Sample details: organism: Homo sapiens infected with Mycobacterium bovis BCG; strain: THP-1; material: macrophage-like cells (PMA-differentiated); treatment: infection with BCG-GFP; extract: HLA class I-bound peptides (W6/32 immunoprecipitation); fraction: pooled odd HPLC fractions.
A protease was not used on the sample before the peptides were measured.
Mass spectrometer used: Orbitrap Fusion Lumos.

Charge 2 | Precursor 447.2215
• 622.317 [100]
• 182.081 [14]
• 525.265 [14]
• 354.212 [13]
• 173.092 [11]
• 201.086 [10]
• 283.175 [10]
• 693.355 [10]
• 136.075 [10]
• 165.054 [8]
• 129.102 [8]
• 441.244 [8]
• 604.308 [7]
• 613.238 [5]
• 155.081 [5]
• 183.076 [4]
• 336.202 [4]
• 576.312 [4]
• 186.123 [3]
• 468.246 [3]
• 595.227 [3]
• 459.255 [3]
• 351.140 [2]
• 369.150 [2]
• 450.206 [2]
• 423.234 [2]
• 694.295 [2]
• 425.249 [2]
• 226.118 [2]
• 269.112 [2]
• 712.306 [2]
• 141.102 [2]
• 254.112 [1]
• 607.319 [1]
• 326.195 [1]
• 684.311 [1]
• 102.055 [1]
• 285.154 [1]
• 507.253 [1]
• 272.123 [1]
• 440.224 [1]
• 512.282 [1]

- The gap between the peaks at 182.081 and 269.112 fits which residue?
  That is a gap of 87.031, so it matches serine (S) (residue mass 87.032).

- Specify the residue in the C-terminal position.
  Y, that is, tyrosine.

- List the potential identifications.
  {"EAAPGKASY": 0.99}

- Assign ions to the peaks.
  a1 at 102.055, imm(Y) at 136.075, int(PG) at 155.081, a2 at 173.092, y1 at 182.081, b2-H2O at 183.076, int(GK) at 186.123, b2 at 201.086, int(APG) at 226.118, b3-H2O at 254.112, y2 at 269.112, b3 at 272.123, int(PGK) at 283.175, int(APGK) at 354.212, int(PGKAS) at 441.244, y4 at 468.246, y5-H2O at 507.253, y5 at 525.265, y6-H2O at 604.308, b7-H2O at 607.319, y6 at 622.317, y7 at 693.355